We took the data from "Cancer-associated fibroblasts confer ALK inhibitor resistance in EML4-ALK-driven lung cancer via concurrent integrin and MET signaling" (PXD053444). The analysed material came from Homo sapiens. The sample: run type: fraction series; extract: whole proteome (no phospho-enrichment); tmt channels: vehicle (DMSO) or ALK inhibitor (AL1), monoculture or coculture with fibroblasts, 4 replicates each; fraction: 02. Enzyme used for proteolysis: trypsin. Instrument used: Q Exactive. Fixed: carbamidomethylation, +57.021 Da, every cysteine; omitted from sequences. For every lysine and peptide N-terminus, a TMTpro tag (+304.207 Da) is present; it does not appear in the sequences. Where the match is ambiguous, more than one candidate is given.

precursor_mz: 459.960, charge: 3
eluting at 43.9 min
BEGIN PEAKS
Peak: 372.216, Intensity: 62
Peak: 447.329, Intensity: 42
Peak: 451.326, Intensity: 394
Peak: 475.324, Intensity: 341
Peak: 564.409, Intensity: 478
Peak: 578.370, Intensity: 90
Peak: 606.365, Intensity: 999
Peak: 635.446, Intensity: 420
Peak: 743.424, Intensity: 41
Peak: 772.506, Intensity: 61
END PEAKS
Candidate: GLMHALK (prob. 0.90)
Formula: C50[13C]14H110N12[15N]4O14S | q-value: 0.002 | Protein match: Tumor necrosis factor receptor superfamily member 11B (TNFRSF11B, O00300) | Protein positions: 344-350 | Taxon: Homo sapiens | Order not fixed by the main ion series: G1-L2
Identified fragments: 372.22 (b4++), 447.33 (a2), 451.33 (y1), 475.32 (b2), 564.41 (y2), 578.37 (a3), 606.37 (b3), 635.45 (y3), 743.42 (b4), 772.51 (y4)